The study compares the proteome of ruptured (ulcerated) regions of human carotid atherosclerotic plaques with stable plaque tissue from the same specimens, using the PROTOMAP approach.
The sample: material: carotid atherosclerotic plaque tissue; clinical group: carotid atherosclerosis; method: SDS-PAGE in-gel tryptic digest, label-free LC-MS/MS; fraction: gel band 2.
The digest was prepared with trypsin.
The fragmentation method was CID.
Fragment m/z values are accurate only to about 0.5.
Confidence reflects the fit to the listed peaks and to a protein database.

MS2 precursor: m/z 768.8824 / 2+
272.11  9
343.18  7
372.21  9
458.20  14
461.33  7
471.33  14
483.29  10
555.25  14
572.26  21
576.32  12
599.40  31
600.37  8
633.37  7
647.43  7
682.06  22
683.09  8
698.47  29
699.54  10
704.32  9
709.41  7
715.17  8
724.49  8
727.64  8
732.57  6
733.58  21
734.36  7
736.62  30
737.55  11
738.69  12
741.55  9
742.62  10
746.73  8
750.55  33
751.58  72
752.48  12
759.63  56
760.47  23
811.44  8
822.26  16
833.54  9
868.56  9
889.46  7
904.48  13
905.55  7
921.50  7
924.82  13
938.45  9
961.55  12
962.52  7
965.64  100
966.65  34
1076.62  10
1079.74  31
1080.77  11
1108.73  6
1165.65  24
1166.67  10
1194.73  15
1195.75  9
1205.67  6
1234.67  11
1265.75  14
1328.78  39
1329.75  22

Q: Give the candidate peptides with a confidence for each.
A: C[Propionamide]PADNPGLVQAQPR, probability 90%

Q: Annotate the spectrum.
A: y4 (471.33), y5 (599.40), y6 (698.47), y8 (868.56), y9 (965.64), y9 2+ (483.29), y10 (1079.74), y11 (1194.73), y12 (1265.75), y12 2+ (633.37), y13 2+ (682.06), b3 (343.18), b4 (458.20), b5 (572.26), b9 (938.45), b5-NH3 (555.25), b7-NH3 (709.41), b9-NH3 (921.50), b2 or y2 (272.11), y7 or a8 (811.44), precursor-H2O 2+ (759.63), y5 M+1 (600.37), y6 M+1 (699.54), y9 M+1 (966.65), y10 M+1 (1080.77), y11 M+1 (1195.75)

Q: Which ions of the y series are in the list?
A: y4, y5, y6, y8, y9, y10, y11, y12 and y13.